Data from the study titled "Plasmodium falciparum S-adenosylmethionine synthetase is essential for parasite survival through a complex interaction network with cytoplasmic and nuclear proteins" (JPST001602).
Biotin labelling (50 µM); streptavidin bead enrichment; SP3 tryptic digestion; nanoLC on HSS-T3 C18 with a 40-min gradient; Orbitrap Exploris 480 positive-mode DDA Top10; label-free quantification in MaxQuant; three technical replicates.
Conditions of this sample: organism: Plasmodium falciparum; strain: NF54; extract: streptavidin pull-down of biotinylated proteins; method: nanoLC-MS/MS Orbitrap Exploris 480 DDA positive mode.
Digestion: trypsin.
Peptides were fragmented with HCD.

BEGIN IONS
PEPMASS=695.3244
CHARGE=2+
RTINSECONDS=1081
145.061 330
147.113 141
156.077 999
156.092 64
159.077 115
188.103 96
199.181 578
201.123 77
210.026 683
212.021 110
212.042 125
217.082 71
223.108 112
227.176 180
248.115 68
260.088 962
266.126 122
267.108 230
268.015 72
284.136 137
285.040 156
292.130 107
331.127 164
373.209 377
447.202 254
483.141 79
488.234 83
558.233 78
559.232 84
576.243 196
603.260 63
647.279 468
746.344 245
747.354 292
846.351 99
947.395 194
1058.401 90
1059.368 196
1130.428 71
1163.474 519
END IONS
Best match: LLSETNEDDPEK
Probability: 99%
Monoisotopic mass: 1388.6307 Da
Error: +2.5 ppm
Explained intensity: 25%
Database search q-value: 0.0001
Measured neutral mass: 1388.634 Da
Order not fixed by the main ion series: S3-E4, N6-E7, P10-E11
Annotated peaks: 147.113 = y1 | 199.181 = a2 | 227.176 = b2 | 373.209 = y3 | 488.234 = y4 | 603.260 = y5 | 846.351 = y7 | 947.395 = y8 | 1163.474 = y10